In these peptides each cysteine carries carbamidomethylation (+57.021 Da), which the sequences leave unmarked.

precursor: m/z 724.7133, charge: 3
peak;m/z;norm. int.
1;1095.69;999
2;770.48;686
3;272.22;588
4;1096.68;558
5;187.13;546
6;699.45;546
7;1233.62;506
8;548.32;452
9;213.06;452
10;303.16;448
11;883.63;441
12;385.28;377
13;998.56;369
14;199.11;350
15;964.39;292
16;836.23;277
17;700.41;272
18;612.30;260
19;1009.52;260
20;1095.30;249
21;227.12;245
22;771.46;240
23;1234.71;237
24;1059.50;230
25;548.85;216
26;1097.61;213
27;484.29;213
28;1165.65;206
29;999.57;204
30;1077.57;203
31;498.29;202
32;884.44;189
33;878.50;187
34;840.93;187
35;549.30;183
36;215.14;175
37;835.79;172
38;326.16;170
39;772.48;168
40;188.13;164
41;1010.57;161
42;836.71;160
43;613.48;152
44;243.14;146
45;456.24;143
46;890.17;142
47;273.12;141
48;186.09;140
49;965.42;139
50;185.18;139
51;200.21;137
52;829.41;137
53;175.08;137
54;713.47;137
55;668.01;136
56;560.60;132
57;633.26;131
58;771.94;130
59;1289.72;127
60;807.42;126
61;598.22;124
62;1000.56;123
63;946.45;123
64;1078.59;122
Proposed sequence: VTEGFSVDEIPDIASNIIPR
Reliability: firm, 99%
Close rivals: n/a
Formula: C96H154N24O33
Calculated monoisotopic mass: 2171.1110 Da
Intensity explained: 48%
Backbone bonds with an ion: 11 of 19
Source protein: Sodium:dicarboxylate symporter (Nmar_1093, A9A4L1)
Residues the ladder does not order: V1-E9
Peak labels: 175.08 y1; 272.22 y2; 385.28 y3; 498.29 y4; 548.32 y10^2; 612.30 y5; 699.45 y6; 700.41 y6 13C; 770.48 y7; 771.46 y7 13C; 771.94 b15-H2O^2; 807.42 a8; 883.63 y8; 884.44 y8 13C; 946.45 b9-H2O; 964.39 b9; 965.42 b9 13C; 998.56 y9; 1059.50 b10-H2O; 1077.57 b10; 1078.59 b10 13C; 1095.69 y10; 1096.68 y10 13C; 1289.72 b12

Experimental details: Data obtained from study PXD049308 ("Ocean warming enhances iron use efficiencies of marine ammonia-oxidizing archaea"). Species: Nitrosopumilus maritimus SCM1. Sample conditions: strain: SCM1; material: whole cells; medium: trace metal clean medium with 1 mM ammonia. Digested with trypsin. Source instrument: Orbitrap Fusion. Fragment m/z values are accurate only to about 0.5.